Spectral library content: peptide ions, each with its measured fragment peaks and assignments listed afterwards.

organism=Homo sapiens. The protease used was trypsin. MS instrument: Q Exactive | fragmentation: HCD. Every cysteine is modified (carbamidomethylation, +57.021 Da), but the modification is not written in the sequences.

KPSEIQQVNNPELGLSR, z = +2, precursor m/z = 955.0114
<pre>
136.08   26;
136.69   18;
147.11   30;
167.08   20;
175.12   66 [y1];
193.10   25;
199.07   26 [int. SE-H2O];
209.13   33 [b2-NH3];
217.08   30 [int. SE];
226.15   69 [b2];
244.58   21;
261.59   23;
295.79   23;
296.12   34 [int. PSE-H2O];
303.06   25;
314.13   81 [int. PSE];
388.34   27;
427.22   37 [int. PSEI];
432.26   55 [y4];
440.85   30;
510.07   27;
513.31   26;
545.34   79 [y5];
555.31   34 [b5];
771.44   77 [y7];
803.89   35;
826.42   32;
946.50   44 [precursor-NH3 2+];
951.72   34;
999.52   80 [y9];
1000.51   48;
1098.60   100 [y10];
1209.62   39 [y11-NH3];
1226.64   82 [y11];
1320.66   36;
1354.72   71 [y12]
</pre>
Confidence: 99%

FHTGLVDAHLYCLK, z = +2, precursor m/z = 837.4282
<pre>
120.08   27 [imm(F)];
129.10   41 [y1-H2O];
130.07   14;
130.09   8 [y1-NH3];
133.04   4 [imm(C(cam))];
136.08   25 [imm(Y)];
147.11   16 [y1];
155.08   5;
155.12   7;
157.11   7;
157.13   6;
158.09   8;
159.08   12;
159.09   81;
160.54   5;
166.06   19;
169.10   4;
169.13   7;
175.12   78;
181.10   6;
185.09   8;
187.09   6;
187.14   8;
199.11   11;
199.18   9;
200.14   6;
201.12   15;
212.10   17;
212.12   15;
213.09   6;
215.14   8;
216.10   8;
226.08   9;
227.10   11;
227.18   8;
230.11   5;
239.11   15;
240.13   10;
242.15   7;
243.11   6;
243.13   7;
246.13   16;
249.16   16;
257.14   24 [a2];
260.20   10 [y2];
268.11   31;
269.13   7;
271.18   16;
273.14   6;
274.12   9;
277.15   12;
285.13   100 [b2];
285.16   10;
288.20   19;
300.16   10;
301.13   8;
322.15   12;
324.13   7;
325.15   7;
325.19   6;
327.13   8;
369.19   32;
386.18   7 [b3];
387.20   15;
393.71   6;
414.22   8;
416.27   6;
420.23   14 [y3];
434.24   26;
437.18   11;
479.23   12;
522.27   8;
537.78   7;
545.30   9;
550.26   11;
583.29   11 [y4];
593.30   14;
615.27   7;
620.31   9;
642.80   9;
674.33   12;
676.34   11;
694.35   10;
696.37   7 [y5];
702.39   8;
724.35   10;
731.37   35;
741.39   19;
807.43   12;
819.46   11;
820.45   14;
860.40   11;
957.46   20;
1014.48   15;
1045.55   8;
1071.52   13;
1113.55   9;
1282.60   18;
1373.60   9;
1633.16   9
</pre>
Confidence: 99%